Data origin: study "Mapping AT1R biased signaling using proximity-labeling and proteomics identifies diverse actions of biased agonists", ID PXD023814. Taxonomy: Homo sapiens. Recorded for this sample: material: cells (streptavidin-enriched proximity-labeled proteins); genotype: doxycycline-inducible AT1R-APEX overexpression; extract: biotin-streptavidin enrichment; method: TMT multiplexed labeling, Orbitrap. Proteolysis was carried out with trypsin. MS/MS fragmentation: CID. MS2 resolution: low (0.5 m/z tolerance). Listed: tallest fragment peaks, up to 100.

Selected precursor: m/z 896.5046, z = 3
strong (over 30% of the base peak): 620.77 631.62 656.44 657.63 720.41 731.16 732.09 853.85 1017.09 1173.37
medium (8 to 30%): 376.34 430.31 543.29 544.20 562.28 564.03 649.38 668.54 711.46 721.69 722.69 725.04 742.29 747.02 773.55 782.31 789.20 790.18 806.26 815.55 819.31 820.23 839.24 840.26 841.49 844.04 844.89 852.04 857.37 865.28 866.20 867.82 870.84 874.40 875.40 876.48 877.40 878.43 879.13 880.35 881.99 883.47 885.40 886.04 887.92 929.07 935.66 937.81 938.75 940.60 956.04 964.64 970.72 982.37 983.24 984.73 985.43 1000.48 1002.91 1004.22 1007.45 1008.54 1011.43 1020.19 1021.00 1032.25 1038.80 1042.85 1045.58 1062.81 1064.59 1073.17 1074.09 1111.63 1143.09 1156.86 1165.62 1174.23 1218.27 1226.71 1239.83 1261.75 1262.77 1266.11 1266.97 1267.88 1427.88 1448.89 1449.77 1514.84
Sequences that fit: unidentified
Precursor neutral mass: 2686.492 Da